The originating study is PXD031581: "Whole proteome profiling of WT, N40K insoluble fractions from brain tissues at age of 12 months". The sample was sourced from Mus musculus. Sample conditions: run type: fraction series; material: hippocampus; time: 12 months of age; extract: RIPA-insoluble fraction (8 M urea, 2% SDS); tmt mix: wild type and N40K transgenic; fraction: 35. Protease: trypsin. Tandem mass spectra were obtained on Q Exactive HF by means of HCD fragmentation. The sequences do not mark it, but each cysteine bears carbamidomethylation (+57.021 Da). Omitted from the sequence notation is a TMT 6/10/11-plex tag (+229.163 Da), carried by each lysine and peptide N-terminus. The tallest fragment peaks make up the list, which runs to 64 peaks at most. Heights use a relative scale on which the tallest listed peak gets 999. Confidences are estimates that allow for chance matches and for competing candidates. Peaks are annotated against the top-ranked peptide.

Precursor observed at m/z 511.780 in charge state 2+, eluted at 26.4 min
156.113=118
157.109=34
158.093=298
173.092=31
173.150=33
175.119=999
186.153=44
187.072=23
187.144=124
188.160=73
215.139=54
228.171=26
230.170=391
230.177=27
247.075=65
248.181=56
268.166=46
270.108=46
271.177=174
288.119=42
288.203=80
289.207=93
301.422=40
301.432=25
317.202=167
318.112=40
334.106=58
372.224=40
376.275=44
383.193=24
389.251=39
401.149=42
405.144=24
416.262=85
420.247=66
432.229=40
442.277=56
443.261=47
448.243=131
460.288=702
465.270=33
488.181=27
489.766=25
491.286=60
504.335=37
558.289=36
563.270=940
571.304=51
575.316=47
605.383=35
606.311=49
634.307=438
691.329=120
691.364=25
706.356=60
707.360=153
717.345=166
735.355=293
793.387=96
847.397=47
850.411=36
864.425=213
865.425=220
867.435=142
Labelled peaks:
- y1-H2O, 157.109
- y1-NH3, 158.093
- internal AT, 173.092
- y1, 175.119
- internal DA, 187.072
- internal TL-CO, 187.144
- internal TL, 215.139
- tag ion, 230.170
- internal MD, 247.075
- internal DAT-H2O, 270.108
- y2-NH3, 271.177
- internal DAT, 288.119
- y2, 288.203
- a1, 289.207
- b1, 317.202
- internal MDA, 318.112
- y3-NH3, 372.224
- y3, 389.251
- a2, 420.247
- y4-H2O, 442.277
- y4-NH3, 443.261
- b2, 448.243
- y4, 460.288
- y5-NH3, 558.289
- b3, 563.270
- y5, 575.316
- a4, 606.311
- b4, 634.307
- y6, 706.356
- a5, 707.360
- b5-H2O, 717.345
- b5, 735.355
Best hit: SMDATLR
Conf.: 0.99
Modified residues: only the fixed ones
Theoretical neutral mass: 1021.5429 Da
Matched intensity: 75%
Cleavages seen: 6 of 6
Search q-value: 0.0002
Protein's organism: Mus musculus
Precursor neutral mass: 1021.545 Da